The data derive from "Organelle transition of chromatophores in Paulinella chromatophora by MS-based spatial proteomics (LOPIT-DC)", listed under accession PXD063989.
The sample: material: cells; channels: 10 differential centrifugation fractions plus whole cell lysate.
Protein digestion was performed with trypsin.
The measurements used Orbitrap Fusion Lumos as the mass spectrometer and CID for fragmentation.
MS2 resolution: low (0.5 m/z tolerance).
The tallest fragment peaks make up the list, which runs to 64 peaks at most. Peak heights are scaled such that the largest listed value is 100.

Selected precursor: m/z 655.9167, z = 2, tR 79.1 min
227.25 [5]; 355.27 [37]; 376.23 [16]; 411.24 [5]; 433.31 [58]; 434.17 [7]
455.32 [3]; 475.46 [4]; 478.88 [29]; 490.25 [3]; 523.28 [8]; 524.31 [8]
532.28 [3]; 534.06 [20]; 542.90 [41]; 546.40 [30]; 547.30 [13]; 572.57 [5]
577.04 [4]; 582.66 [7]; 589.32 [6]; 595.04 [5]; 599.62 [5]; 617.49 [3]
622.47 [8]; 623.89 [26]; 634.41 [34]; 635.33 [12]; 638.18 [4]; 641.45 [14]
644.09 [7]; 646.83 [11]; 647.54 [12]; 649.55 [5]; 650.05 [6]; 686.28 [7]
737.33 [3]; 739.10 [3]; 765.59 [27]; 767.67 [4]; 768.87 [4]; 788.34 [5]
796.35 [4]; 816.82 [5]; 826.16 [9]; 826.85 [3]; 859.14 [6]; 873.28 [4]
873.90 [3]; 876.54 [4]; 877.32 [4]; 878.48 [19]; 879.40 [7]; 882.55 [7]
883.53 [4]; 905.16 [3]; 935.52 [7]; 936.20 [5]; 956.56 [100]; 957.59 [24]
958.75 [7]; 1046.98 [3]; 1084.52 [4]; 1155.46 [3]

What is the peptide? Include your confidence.
IIQPAEIIGK[TMT6plex] [99%]

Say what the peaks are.
y7 (956.56), y2 (433.31), y8²⁺ (542.90), b3 (355.27), b6-H2O (634.41), y3 (546.40), y7²⁺ (478.88), b7 (765.59), y7 isotope (957.59), y8-H2O²⁺ (534.06), b8 (878.48), y1 (376.23), y4-H2O (641.45), y3 isotope (547.30), precursor-H2O²⁺ (646.83), b5 (523.28), b8 isotope (879.40), b9 (935.52), b2 (227.25)

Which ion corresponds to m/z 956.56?
The m/z 956.56 peak is y7, meaning the last 7 residues (PAEIIGK), charge 1+.

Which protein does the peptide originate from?
30S ribosomal protein S16 (rps16, B1X3Q7), residues 80 to 89.

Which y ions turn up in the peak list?
y1, y2, y3, y7 and y8.

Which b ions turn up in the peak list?
b2, b3, b5, b7, b8 and b9.